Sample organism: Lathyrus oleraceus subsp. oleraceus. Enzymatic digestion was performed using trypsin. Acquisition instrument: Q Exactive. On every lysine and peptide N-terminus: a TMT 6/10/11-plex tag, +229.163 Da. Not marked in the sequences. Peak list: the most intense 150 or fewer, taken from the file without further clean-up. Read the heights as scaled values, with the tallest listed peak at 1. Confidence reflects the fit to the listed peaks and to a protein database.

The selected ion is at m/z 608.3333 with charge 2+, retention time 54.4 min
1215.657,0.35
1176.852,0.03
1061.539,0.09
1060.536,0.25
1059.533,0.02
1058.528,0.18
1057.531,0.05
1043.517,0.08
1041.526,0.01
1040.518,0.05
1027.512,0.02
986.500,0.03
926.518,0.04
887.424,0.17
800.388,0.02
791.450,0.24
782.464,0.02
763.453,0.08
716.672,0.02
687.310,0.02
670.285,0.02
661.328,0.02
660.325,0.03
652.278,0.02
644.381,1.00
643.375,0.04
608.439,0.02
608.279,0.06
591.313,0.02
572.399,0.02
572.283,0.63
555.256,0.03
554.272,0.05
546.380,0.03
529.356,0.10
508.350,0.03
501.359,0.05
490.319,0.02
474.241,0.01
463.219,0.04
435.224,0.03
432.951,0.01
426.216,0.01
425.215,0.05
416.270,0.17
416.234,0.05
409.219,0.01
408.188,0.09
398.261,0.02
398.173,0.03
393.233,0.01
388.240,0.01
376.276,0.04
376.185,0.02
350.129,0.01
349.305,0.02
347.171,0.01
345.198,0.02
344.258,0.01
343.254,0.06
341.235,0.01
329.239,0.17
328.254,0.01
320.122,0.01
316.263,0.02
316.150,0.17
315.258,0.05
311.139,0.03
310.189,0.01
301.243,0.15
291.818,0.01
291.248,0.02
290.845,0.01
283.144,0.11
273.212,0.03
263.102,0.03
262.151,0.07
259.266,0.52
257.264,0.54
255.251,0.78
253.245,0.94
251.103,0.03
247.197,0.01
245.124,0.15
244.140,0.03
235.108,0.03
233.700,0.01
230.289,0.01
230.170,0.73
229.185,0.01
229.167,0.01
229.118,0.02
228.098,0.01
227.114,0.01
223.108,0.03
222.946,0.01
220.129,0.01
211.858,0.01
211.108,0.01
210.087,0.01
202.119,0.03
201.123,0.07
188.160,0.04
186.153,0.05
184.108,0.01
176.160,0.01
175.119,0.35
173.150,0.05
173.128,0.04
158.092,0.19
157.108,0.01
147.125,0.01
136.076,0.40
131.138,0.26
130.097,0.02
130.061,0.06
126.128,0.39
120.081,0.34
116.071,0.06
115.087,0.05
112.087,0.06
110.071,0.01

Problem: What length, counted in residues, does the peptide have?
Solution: 8 residues long.

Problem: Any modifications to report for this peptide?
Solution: Nope.

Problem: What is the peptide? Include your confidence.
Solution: VSLDFYSR (99%)

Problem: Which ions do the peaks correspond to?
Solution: 112.087: R-NH3 immonium; 120.081: F immonium; 126.128: tag reporter; 131.138: tag reporter; 136.076: Y immonium; 157.108: y1-H2O; 158.092: y1-NH3; 173.128: int(SL-CO); 175.119: y1; 201.123: int(SL); 223.108: int(YS-CO); 229.118: int(LD); 230.170: tag ion; 235.108: int(DF-CO); 244.140: y2-H2O; 245.124: y2-NH3; 251.103: int(YS); 262.151: y2; 263.102: int(DF); 283.144: int(FY-CO); 301.243: a1; 311.139: int(FY); 316.150: int(SLD); 329.239: b1; 376.185: int(LDF); 398.173: int(FYS); 398.261: b2-H2O; 408.188: y3-NH3; 416.270: b2; 425.215: y3; 426.216: y3 iso1; 463.219: int(SLDF); 501.359: a3; 529.356: b3; 554.272: y4-H2O; 555.256: y4-NH3; 572.283: y4; 644.381: b4; 670.285: y5-NH3; 687.310: y5; 763.453: a5; 791.450: b5; 800.388: y6; 887.424: y7; 1215.657: precursor

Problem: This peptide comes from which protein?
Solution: Lactoylglutathione lyase (KIW84_074612, A0A9D4ZYU4, Pisum sativum), residues 123 to 130.